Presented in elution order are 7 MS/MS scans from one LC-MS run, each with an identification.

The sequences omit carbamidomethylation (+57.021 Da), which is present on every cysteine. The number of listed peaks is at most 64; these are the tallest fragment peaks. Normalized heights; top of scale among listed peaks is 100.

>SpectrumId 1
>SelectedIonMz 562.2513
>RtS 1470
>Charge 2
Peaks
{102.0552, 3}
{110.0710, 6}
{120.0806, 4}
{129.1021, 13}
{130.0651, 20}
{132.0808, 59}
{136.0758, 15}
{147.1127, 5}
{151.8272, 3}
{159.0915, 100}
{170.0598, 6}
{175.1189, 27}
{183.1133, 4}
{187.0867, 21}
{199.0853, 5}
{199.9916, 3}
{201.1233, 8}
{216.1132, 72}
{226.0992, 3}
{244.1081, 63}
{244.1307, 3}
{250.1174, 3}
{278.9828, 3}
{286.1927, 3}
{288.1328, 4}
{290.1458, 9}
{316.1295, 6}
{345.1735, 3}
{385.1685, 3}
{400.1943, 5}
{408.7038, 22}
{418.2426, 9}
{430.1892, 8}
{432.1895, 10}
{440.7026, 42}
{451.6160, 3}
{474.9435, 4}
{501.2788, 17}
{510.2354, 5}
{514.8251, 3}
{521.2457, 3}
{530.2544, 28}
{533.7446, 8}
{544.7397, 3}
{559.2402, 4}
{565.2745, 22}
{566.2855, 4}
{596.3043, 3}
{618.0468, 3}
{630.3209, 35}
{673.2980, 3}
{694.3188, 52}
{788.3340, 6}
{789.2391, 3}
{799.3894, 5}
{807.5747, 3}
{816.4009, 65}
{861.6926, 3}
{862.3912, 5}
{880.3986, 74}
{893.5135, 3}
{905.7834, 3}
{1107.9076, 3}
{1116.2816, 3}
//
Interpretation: GWWEM[Oxidation]KDR, secure
Calculated monoisotopic mass: 1122.4917 Da | Source protein: Sulfotransferase 1C2 (SULT1C2, O00338)
Fragment matches:
175.12: y1+
290.15: y2+
418.24: y3+
565.27: y4+
694.32: y5+
880.40: y6+
440.70: y6++
533.74: y7++
244.11: b2+
430.19: b3+
501.28: y4-CH4SO+
630.32: y5-CH4SO+
816.40: y6-CH4SO+
862.39: y6-H2O+
408.70: y6-CH4SO++
432.19: y6-NH3++
226.10: b2-H2O+
216.11: a2+
530.25: p-CH4SO++
244.13: int. KD
288.13: int. WE-CO
316.13: int. WE
102.06: immonium E
159.09: immonium W

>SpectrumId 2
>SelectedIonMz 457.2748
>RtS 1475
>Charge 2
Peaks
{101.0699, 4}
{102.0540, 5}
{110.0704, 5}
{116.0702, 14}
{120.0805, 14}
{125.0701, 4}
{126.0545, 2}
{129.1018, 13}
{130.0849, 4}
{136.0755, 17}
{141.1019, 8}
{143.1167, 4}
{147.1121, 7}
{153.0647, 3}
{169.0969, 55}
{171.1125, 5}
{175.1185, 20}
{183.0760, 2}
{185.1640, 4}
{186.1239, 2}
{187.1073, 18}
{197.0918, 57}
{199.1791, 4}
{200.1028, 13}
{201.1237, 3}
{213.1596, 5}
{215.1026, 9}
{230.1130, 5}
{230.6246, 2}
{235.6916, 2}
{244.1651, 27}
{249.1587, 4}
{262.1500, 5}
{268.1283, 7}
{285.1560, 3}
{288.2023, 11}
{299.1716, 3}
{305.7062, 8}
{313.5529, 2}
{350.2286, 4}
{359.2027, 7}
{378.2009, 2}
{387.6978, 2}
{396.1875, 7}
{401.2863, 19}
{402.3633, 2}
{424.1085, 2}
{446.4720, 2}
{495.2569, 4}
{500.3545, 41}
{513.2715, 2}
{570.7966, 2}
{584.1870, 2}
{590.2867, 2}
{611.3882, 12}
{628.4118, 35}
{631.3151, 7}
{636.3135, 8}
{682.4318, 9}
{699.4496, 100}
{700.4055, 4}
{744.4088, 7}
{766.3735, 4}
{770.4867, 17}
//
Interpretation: [Acetyl]-TAAQVLIR, secure
Calculated monoisotopic mass: 912.5393 Da | Source protein: Aldo-keto reductase family 1 member B10 (AKR1B10, O60218)
Fragment matches:
175.12: y1+
288.20: y2+
401.29: y3+
500.35: y4+
628.41: y5+
699.45: y6+
350.23: y6++
770.49: y7+
215.10: b2+
611.39: y5-NH3+
197.09: b2-H2O+
268.13: b3-H2O+
396.19: b4-H2O+
495.26: b5-H2O+
116.07: a1+
187.11: a2+
185.16: int. VL-CO
200.10: int. AQ
213.16: int. VL
299.17: int. AQV
101.07: immonium Q

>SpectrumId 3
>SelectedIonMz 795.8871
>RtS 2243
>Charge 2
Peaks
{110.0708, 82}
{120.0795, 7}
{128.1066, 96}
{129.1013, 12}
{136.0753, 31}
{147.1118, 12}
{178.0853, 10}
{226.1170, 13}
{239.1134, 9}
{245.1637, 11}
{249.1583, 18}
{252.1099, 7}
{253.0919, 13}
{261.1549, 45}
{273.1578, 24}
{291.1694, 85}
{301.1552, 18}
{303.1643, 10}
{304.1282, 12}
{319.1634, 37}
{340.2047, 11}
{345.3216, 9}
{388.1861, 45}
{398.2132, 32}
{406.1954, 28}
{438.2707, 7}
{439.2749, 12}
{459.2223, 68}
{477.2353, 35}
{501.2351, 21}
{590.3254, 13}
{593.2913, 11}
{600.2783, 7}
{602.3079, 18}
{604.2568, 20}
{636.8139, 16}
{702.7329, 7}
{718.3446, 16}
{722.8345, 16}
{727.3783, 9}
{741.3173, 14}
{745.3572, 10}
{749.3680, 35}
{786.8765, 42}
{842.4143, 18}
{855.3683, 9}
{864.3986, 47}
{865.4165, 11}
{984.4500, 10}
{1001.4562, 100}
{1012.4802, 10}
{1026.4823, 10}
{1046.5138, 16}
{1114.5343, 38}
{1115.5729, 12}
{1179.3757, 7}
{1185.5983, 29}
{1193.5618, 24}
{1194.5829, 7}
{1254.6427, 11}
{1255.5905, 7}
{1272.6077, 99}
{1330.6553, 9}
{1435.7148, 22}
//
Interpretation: [Acetyl]-LYSAIHDFGFHNK, secure
Calculated monoisotopic mass: 1589.7627 Da | Source protein: Annexin A10 (ANXA10, Q9UJ72)
Fragment matches:
147.11: y1+
261.15: y2+
398.21: y3+
602.31: y5+
749.37: y6+
864.40: y7+
1001.46: y8+
501.24: y8++
1114.53: y9+
1185.60: y10+
593.29: y10++
1272.61: y11+
636.81: y11++
718.34: y12++
319.16: b2+
406.20: b3+
477.24: b4+
590.33: b5+
727.38: b6+
842.41: b7+
1046.51: b9+
1193.56: b10+
722.83: b12++
129.10: y1-H2O+
984.45: y8-NH3+
1255.59: y11-NH3+
301.16: b2-H2O+
388.19: b3-H2O+
459.22: b4-H2O+
128.11: a1+
291.17: a2+
786.88: p-H2O++
252.11: int. HN
253.09: int. HD
110.07: immonium H
120.08: immonium F
136.08: immonium Y

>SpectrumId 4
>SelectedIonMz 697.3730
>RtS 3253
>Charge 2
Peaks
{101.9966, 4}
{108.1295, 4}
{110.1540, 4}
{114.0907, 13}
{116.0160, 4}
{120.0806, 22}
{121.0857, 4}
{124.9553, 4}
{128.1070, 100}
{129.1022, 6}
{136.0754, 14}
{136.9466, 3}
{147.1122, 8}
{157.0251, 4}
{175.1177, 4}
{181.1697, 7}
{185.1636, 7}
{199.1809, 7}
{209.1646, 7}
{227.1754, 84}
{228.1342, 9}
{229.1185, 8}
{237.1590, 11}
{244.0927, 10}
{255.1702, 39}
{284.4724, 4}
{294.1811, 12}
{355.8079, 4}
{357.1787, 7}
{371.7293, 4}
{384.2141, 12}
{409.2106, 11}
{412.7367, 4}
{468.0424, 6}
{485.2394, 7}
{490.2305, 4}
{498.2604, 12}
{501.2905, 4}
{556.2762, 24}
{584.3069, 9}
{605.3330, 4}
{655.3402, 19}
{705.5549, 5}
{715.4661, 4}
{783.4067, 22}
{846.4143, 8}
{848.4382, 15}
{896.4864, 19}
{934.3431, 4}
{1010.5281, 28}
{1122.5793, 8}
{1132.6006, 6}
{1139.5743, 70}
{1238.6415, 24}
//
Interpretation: [Acetyl]-IVENIQVFDFK, secure
Calculated monoisotopic mass: 1392.7289 Da
Fragment matches:
147.11: y1+
294.18: y2+
409.21: y3+
556.28: y4+
655.34: y5+
783.41: y6+
896.49: y7+
1010.53: y8+
1139.57: y9+
1238.64: y10+
255.17: b2+
384.21: b3+
498.26: b4+
129.10: y1-H2O+
237.16: b2-H2O+
128.11: a1+
227.18: a2+
228.13: int. NI
229.12: int. VE
244.09: int. EN
357.18: int. ENI
490.23: int. QVFD
120.08: immonium F
121.09: immonium F isotope

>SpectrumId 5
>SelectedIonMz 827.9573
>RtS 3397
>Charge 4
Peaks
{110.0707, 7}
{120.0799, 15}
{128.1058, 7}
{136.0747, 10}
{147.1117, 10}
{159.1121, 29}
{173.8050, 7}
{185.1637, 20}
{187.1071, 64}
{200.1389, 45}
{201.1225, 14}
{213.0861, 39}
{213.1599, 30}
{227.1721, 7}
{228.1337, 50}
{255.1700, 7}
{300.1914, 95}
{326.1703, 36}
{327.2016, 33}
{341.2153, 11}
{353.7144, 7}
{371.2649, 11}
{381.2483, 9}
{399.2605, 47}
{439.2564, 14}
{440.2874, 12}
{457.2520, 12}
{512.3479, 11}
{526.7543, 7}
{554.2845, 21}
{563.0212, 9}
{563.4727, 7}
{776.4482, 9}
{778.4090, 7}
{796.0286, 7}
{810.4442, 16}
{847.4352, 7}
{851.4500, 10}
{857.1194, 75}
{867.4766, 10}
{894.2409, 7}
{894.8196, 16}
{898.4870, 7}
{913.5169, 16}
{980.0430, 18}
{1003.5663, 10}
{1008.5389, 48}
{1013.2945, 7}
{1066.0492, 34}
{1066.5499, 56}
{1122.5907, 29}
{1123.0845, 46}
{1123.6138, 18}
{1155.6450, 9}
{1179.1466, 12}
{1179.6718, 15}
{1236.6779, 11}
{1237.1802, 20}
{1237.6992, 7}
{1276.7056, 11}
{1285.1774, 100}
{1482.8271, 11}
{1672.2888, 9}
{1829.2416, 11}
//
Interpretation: SVLVLNIPDILDGPELHDVLEIHFQKPTR with an M+1 precursor, probable
Calculated monoisotopic mass: 3306.7976 Da | Source protein: Interferon-induced 35 kDa protein (IFI35, P80217)
Fragment matches:
776.45: y6+
913.52: y7+
457.25: y7++
1155.65: y9+
1482.83: y12+
810.44: y13++
980.04: y16++
1008.54: y17++
1066.05: y18++
1122.59: y19++
1179.15: y20++
1285.18: y22++
857.12: y22+++
894.82: y23+++
187.11: b2+
300.19: b3+
399.26: b4+
512.35: b5+
381.25: b4-H2O+
159.11: a2+
371.26: a4+
185.16: int. VL-CO
200.14: int. LN-CO
213.09: int. PD
213.16: int. VL
228.13: int. LN
326.17: int. IPD
327.20: int. VLN
439.26: int. IPDI
440.29: int. LVLN
554.28: int. PDILD
110.07: immonium H
120.08: immonium F
1066.55: y18++ isotope
1123.08: y19++ isotope

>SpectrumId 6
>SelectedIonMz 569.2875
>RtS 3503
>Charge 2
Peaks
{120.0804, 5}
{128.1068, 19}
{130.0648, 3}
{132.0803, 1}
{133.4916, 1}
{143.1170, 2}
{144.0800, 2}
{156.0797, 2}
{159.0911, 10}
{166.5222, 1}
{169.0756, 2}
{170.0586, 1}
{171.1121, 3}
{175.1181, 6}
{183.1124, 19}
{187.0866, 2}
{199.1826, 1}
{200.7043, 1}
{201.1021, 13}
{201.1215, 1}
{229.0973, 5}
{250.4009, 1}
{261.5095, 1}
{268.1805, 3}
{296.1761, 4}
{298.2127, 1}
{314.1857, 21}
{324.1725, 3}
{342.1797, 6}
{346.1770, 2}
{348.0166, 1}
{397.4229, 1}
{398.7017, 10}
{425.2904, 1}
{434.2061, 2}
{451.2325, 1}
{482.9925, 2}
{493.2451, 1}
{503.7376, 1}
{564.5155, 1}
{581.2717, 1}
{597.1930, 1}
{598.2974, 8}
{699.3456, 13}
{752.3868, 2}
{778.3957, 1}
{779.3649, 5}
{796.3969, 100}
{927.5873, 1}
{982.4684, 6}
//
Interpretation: [Acetyl]-LWPTFFER, secure
Calculated monoisotopic mass: 1136.5655 Da | Source protein: Aldo-keto reductase family 1 member B10 (AKR1B10, O60218)
Fragment matches:
175.12: y1+
451.23: y3+
598.30: y4+
699.35: y5+
796.40: y6+
398.70: y6++
982.47: y7+
342.18: b2+
434.21: y3-NH3+
581.27: y4-NH3+
779.36: y6-NH3+
324.17: b2-H2O+
128.11: a1+
314.19: a2+
346.18: int. PTF
493.25: int. PTFF
120.08: immonium F
159.09: immonium W

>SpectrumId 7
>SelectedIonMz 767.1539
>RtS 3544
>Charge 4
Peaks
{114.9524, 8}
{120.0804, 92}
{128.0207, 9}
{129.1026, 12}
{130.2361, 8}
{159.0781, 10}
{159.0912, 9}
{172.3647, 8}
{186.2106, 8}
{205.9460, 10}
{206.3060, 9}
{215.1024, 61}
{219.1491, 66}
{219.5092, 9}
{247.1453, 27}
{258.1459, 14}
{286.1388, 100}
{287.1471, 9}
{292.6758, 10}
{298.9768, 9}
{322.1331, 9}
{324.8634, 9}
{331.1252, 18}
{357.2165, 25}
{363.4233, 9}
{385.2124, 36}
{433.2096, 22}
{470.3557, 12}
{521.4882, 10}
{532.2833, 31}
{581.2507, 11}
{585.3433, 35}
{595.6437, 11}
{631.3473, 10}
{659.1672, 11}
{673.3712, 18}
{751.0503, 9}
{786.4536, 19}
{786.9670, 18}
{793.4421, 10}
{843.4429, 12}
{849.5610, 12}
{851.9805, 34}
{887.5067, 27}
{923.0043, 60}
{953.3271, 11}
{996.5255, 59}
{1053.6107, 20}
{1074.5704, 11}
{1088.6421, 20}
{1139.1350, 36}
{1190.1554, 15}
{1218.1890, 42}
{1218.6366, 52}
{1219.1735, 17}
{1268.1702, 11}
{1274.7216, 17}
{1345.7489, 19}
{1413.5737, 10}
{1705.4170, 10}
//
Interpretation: VDAVFVGTGDLFAAMLLAWTHKHPNNLK, probable
Calculated monoisotopic mass: 3064.5957 Da | Source protein: Pyridoxal kinase (PDXK, O00764)
Fragment matches:
585.34: y5+
1345.75: y11+
673.37: y11++
786.45: y13++
851.98: y14++
887.51: y15++
923.00: y16++
996.53: y17++
1139.14: y20++
793.44: y21+++
215.10: b2+
286.14: b3+
385.21: b4+
532.28: b5+
631.35: b6+
1074.57: b11+
129.10: y1-H2O+
357.22: y3-NH3+
843.44: y14-NH3++
258.15: a3+
159.08: int. GT
247.15: int. VF
433.21: int. DAVF
120.08: immonium F
159.09: immonium W

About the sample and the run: The analysed material came from Homo sapiens. The digestion used trypsin. The experiment used HCD for fragmentation.